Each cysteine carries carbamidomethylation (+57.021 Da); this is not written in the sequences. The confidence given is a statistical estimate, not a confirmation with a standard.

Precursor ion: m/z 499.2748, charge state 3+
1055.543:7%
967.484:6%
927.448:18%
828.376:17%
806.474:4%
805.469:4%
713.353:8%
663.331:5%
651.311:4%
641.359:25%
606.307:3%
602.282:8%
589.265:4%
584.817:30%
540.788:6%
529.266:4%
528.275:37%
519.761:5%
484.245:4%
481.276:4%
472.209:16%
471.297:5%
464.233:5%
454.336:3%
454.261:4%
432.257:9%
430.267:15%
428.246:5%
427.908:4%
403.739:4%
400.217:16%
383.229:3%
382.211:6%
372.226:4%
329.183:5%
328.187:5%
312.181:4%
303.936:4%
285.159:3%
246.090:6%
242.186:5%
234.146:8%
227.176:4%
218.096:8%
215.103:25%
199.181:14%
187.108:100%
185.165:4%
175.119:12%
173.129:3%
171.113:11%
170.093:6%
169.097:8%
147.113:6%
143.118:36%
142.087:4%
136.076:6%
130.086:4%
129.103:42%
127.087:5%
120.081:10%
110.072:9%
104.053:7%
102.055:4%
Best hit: DVIIKVDQICHR
Certainty: firm
Also possible: none
PTMs: only the fixed ones; Formula: C64H110N20O19S; Monoisotopic mass: 1494.7977 Da; Share of listed intensity explained: 53%; From protein: SUMO-activating enzyme subunit 1 (Sae1, Q9R1T2); Position in protein: 141-152
Explained peaks:
1055.543:7% "y8"
967.484:6% "unassigned"
927.448:18% "y7"
828.376:17% "y6"
806.474:4% "unassigned"
805.469:4% "unassigned"
713.353:8% "y5"
663.331:5% "unassigned"
651.311:4% "unassigned"
641.359:25% "y10++"
606.307:3% "unassigned"
602.282:8% "unassigned"
589.265:4% "unassigned"
584.817:30% "y9++"
540.788:6% "unassigned"
529.266:4% "unassigned"
528.275:37% "y8++"
519.761:5% "y8-NH3++"
484.245:4% "unassigned"
481.276:4% "unassigned"
472.209:16% "y3"
471.297:5% "unassigned"
464.233:5% "unassigned"
454.336:3% "unassigned"
454.261:4% "unassigned"
432.257:9% "unassigned"
430.267:15% "unassigned"
428.246:5% "y10+++ M+1"
427.908:4% "y10+++"
403.739:4% "unassigned"
400.217:16% "unassigned"
383.229:3% "b7-H2O++"
382.211:6% "unassigned"
372.226:4% "unassigned"
329.183:5% "unassigned"
328.187:5% "b3"
312.181:4% "y2"
303.936:4% "unassigned"
285.159:3% "unassigned"
246.090:6% "unassigned"
242.186:5% "internal IK"
234.146:8% "unassigned"
227.176:4% "internal II"
218.096:8% "unassigned"
215.103:25% "b2"
199.181:14% "internal II-CO"
187.108:100% "a2"
185.165:4% "unassigned"
175.119:12% "y1"
173.129:3% "unassigned"
171.113:11% "unassigned"
170.093:6% "unassigned"
169.097:8% "unassigned"
147.113:6% "unassigned"
143.118:36% "unassigned"
142.087:4% "unassigned"
136.076:6% "unassigned"
130.086:4% "unassigned"
129.103:42% "unassigned"
127.087:5% "unassigned"
120.081:10% "unassigned"
110.072:9% "Imm-H"
104.053:7% "unassigned"
102.055:4% "unassigned"

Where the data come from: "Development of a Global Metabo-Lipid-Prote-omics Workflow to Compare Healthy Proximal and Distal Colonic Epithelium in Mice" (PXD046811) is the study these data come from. Derived from Mus musculus. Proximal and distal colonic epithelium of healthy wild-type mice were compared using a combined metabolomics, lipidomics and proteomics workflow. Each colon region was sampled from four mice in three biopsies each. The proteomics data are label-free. Experimental condition: genotype: wild type; health: healthy. The proteins were cleaved with trypsin. MS/MS on Q Exactive HF-X, fragmentation by HCD.